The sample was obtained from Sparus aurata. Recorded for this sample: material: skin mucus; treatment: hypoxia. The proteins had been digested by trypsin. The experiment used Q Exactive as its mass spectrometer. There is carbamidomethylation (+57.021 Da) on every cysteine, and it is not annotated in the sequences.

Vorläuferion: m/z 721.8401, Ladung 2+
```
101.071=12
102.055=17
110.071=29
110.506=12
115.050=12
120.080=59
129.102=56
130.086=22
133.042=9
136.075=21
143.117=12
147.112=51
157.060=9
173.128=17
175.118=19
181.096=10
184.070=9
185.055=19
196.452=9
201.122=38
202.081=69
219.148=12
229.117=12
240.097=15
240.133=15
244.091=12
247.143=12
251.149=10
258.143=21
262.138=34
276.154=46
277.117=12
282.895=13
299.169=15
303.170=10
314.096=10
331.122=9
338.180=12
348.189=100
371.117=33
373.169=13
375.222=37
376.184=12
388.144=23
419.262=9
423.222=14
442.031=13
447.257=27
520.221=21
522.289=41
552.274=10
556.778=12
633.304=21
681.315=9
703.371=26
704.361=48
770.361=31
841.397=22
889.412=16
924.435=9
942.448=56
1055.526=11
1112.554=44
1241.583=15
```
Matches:
* SNEGITAHLEEDK | confident
Modified residues: none | Molecular formula: C59H95N17O25 | Share of listed intensity explained: 44% | Source protein: Importin 4 (IPO4, A0A671VLU9) | Organism: Sparus aurata
Marked peaks:
```
101.071=12 "n/a"
102.055=17 "imm. E"
110.071=29 "imm. H"
110.506=12 "n/a"
115.050=12 "n/a"
120.080=59 "n/a"
129.102=56 "y1-H2O"
130.086=22 "y1-NH3"
133.042=9 "n/a"
136.075=21 "n/a"
143.117=12 "n/a"
147.112=51 "y1"
157.060=9 "n/a"
173.128=17 "n/a"
175.118=19 "n/a"
181.096=10 "n/a"
184.070=9 "b2-H2O"
185.055=19 "b2-NH3"
196.452=9 "n/a"
201.122=38 "n/a"
202.081=69 "b2"
219.148=12 "n/a"
229.117=12 "n/a"
240.097=15 "n/a"
240.133=15 "n/a"
244.091=12 "n/a"
247.143=12 "n/a"
251.149=10 "n/a"
258.143=21 "n/a"
262.138=34 "y2"
276.154=46 "n/a"
277.117=12 "n/a"
282.895=13 "n/a"
299.169=15 "n/a"
303.170=10 "n/a"
314.096=10 "b3-NH3"
331.122=9 "b3"
338.180=12 "n/a"
348.189=100 "n/a"
371.117=33 "b4-NH3"
373.169=13 "y3-H2O"
375.222=37 "n/a"
376.184=12 "n/a"
388.144=23 "b4"
419.262=9 "n/a"
423.222=14 "n/a"
442.031=13 "n/a"
447.257=27 "n/a"
520.221=21 "y4"
522.289=41 "n/a"
552.274=10 "n/a"
556.778=12 "y10 2+"
633.304=21 "y5"
681.315=9 "n/a"
703.371=26 "n/a"
704.361=48 "n/a"
770.361=31 "y6"
841.397=22 "y7"
889.412=16 "n/a"
924.435=9 "y8-H2O"
942.448=56 "y8"
1055.526=11 "y9"
1112.554=44 "y10"
1241.583=15 "y11"
```